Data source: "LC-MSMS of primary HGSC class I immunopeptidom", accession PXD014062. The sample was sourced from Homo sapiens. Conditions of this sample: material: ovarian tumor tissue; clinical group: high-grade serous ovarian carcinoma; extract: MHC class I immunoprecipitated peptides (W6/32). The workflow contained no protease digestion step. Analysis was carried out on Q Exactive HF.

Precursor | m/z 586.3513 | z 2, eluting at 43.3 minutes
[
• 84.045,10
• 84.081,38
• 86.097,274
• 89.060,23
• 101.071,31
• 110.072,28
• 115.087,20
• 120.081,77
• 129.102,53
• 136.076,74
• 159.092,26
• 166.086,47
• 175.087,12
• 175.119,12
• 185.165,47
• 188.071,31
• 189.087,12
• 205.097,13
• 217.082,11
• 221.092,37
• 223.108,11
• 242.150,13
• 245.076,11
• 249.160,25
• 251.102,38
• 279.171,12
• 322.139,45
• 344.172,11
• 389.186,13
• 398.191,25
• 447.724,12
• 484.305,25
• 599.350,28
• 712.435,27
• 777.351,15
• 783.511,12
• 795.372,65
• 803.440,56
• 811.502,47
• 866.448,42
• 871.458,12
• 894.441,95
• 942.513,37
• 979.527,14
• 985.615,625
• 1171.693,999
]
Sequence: LVRTEIVRW [almost certain]
Modified residues: none; Formula: C54H90N16O13; Calculated mass: 1170.6873 Da; Error: +0.6 ppm; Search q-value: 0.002; Protein's organism: Homo sapiens
Assigned peaks: {"immonium E-H2O": 84.045, "immonium L/I": 86.097, "immonium W": 159.092, "a2": 185.165, "y1": 205.097, "y2-NH3": 344.172, "b8++": 484.305, "b5": 599.350, "b6": 712.435, "a7": 783.511, "y6": 803.440, "b7": 811.502, "y7-NH3": 942.513, "precursor": 1171.693}